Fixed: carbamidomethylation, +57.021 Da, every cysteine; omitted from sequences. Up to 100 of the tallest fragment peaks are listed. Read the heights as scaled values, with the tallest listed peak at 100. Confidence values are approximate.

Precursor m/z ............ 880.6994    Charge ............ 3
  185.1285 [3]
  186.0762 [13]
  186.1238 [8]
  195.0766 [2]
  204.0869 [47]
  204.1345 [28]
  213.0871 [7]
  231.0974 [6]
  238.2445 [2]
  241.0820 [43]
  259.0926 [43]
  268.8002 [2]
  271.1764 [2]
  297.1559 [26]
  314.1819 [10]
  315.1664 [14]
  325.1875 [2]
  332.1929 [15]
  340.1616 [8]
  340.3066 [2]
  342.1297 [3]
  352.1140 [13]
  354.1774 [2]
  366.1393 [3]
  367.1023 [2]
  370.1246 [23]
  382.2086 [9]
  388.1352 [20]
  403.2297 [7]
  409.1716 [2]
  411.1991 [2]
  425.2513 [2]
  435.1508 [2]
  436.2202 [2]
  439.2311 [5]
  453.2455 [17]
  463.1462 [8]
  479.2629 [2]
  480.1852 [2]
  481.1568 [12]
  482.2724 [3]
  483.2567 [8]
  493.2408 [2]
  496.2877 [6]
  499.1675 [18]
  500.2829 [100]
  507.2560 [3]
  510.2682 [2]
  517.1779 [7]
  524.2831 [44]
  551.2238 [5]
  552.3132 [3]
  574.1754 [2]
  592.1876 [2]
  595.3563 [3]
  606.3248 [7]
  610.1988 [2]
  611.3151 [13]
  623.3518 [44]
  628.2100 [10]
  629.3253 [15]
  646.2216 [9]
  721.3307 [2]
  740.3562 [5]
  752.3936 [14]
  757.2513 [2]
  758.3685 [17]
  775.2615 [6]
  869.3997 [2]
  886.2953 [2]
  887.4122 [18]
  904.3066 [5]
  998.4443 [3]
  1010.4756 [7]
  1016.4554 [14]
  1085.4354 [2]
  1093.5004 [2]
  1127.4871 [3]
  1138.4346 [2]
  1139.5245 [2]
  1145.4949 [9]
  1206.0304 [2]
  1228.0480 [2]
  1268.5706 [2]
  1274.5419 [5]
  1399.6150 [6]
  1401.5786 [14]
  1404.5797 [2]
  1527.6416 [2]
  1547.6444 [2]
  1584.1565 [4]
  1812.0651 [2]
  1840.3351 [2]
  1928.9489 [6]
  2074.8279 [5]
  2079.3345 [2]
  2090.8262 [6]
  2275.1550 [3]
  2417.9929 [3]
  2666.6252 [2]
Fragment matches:
m/z 185.1285: b2
m/z 186.1238: y2-H2O
m/z 204.1345: y2
m/z 231.0974: int. EE-CO
m/z 241.0820: int. EE-H2O
m/z 259.0926: int. EE
m/z 297.1559: int. PAQ
m/z 314.1819: y3-H2O
m/z 315.1664: y6²⁺
m/z 332.1929: y3
m/z 354.1774: int. PAQG
m/z 367.1023: int. S(ph)QA
m/z 370.1246: int. EEE-H2O
m/z 382.2086: b4-H3PO4
m/z 388.1352: int. EEE
m/z 403.2297: y4
m/z 453.2455: b5-H3PO4
m/z 480.1852: b4
m/z 483.2567: y5-NH3
m/z 500.2829: y5
m/z 517.1779: int. EEEE
m/z 524.2831: b6-H3PO4
m/z 551.2238: b5
m/z 611.3151: y6-H2O
m/z 623.3518: b7-H3PO4
m/z 629.3253: y6
m/z 721.3307: b7
m/z 740.3562: y7-H2O
m/z 752.3936: b8-H3PO4
m/z 758.3685: y7
m/z 869.3997: y8-H2O
m/z 887.4122: y8
m/z 998.4443: y9-H2O
m/z 1010.4756: b10-H3PO4
m/z 1016.4554: y9
m/z 1127.4871: y10-H2O
m/z 1139.5245: b11-H3PO4
m/z 1145.4949: y10
m/z 1268.5706: b12-H3PO4
m/z 1274.5419: y11
Peptide: ALS(ph)QAAVEEEEEEEEEEEPAQGK
Posterior probability: 0.99
Formula: C104H163N26O52P
Bonds covered: 14 of 22
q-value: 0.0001
Taxon: Homo sapiens
Order taken from the database: A1-L2, S3-Q4, A6-V7, G22-K23

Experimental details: The sample comes from Homo sapiens. Sample details: strain: U2OS expressing HA-RelA; material: HA-RelA immunoprecipitate from cell lysate; genotype: stable HA-RelA expression; extract: TiO2 phosphopeptide enrichment; medium: DMEM with 10% fetal bovine serum. Proteins were proteolysed with trypsin. Acquisition details: instrument Q Exactive HF, fragmentation CID.